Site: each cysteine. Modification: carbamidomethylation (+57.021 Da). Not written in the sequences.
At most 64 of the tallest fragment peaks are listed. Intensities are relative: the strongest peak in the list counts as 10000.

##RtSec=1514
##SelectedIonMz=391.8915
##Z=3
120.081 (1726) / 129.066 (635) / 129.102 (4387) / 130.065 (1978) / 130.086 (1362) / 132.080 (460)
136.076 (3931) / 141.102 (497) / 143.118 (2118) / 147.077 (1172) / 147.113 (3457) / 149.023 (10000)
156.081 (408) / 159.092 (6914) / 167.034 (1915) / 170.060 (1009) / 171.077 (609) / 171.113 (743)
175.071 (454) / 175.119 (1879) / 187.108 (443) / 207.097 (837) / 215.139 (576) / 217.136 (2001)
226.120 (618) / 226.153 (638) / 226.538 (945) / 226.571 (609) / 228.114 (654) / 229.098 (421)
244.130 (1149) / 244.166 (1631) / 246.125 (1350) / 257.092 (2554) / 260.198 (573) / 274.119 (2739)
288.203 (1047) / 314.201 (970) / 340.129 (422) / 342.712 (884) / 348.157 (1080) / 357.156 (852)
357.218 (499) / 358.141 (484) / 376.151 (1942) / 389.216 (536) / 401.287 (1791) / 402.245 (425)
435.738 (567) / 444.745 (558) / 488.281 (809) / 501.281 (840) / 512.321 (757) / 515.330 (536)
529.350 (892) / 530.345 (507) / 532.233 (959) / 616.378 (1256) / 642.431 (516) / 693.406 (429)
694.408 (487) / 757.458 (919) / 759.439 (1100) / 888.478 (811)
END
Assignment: SSNKDIQIIR (fairly confident, 90%)
Chemical formula: C49H88N16O17
Precursor error: +1.1 ppm
Bond coverage: 7 of 9
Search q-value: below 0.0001
Termini: one end was not made by the enzyme
What each peak is: y1 (175.119); y2 (288.203); y3 (401.287); y4 (529.350); y5 (642.431); y6 (757.458); b2 (175.071); b5 (532.233); y4-NH3 (512.321); a2 (147.077)

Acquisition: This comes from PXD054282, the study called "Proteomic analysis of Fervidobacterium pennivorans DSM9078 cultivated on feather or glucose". The sample analysed here came from Fervidobacterium pennivorans DSM 9078. The sample: strain: DSM 9078; genome: CP003260. The peptides result from digestion with trypsin. Measured on Orbitrap Exploris 480.